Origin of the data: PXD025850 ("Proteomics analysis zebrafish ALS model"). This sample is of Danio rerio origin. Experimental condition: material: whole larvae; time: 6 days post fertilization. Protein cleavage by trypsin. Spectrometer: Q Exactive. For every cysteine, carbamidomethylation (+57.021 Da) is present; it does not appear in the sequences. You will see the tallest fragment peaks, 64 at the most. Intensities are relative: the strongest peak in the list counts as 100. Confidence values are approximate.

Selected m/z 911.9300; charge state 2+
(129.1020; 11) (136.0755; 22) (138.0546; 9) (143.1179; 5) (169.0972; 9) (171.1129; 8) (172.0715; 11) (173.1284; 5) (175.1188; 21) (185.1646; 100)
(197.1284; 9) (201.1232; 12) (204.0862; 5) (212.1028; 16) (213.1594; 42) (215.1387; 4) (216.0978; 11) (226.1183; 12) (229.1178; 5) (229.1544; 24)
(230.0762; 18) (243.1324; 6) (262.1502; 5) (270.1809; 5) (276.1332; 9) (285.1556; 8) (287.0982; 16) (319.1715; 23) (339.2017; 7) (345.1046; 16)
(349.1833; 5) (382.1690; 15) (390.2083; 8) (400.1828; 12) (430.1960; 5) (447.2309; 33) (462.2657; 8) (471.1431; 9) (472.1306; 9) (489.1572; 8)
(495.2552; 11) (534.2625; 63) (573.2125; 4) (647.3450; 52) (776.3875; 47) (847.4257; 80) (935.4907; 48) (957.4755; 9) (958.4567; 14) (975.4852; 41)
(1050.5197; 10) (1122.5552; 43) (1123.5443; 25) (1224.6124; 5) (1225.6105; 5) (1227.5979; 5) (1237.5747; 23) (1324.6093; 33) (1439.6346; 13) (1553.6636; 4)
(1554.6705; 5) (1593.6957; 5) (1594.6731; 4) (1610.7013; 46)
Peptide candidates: {"VIGNDSDFQAELSGAGSR": "high, 99%"}
Calculated monoisotopic mass: 1821.8493 Da; Matched intensity: 71%; Bond coverage: 16 of 17; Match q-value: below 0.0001
Peak labels: internal IG-CO (143.1179); internal IG (171.1129); internal GN (172.0715); internal LS-CO (173.1284); y(1) (175.1188); a(2) (185.1646); internal LS (201.1232); b(2) (213.1594); internal EL-CO (215.1387); internal SGA (216.0978); internal ND (230.0762); internal EL (243.1324); y(2) (262.1502); b(3) (270.1809); internal FQ (276.1332); internal IGN (285.1556); internal GND (287.0982); y(3) (319.1715); y(4) (390.2083); internal IGND (400.1828); y(5) (447.2309); y(6) (534.2625); y(7) (647.3450); y(8) (776.3875); y(9) (847.4257); y(10)-H2O (957.4755); y(10)-NH3 (958.4567); y(10) (975.4852); y(11) (1122.5552); y(12) (1237.5747); y(13) (1324.6093); y(14) (1439.6346); y(16) (1610.7013)